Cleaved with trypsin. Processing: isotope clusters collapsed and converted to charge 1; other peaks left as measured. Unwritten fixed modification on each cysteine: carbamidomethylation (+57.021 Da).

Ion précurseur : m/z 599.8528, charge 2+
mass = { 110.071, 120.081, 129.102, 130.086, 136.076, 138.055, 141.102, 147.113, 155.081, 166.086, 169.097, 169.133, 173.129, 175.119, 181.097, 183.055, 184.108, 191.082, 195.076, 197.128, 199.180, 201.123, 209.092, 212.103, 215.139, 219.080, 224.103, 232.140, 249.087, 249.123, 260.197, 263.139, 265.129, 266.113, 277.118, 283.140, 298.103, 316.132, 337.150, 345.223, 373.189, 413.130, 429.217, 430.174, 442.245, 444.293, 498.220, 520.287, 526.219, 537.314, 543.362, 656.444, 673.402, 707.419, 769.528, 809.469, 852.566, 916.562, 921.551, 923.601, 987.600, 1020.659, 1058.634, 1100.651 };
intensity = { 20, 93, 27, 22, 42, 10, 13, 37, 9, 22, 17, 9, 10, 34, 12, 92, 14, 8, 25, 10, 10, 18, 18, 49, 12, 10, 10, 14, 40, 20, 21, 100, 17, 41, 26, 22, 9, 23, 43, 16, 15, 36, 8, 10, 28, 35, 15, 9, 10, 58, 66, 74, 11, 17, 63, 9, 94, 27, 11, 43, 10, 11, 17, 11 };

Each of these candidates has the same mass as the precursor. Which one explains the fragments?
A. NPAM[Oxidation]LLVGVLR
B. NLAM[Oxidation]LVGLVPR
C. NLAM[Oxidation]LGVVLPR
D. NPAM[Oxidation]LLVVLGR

Choose D, NPAM[Oxidation]LLVVLGR. Count of matched b and y ions: 10 for A, 1 for B, 1 for C and 12 for D.

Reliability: 0.99
Peak labels: y1 = 175.12; a2 = 184.11; b2-NH3 = 195.08; b2 = 212.10; y2 = 232.14; b3-H2O = 265.13; b3-NH3 = 266.11; b3 = 283.14; internal PAM[Oxidation] = 316.13; y3 = 345.22; internal PAM[Oxidation]L = 429.22; b4 = 430.17; y4 = 444.29; y5 = 543.36; y6 = 656.44; y7 = 769.53; y8-CH4SO = 852.57; y8 = 916.56; y9-CH4SO = 923.60; y9 = 987.60; y10-CH4SO = 1020.66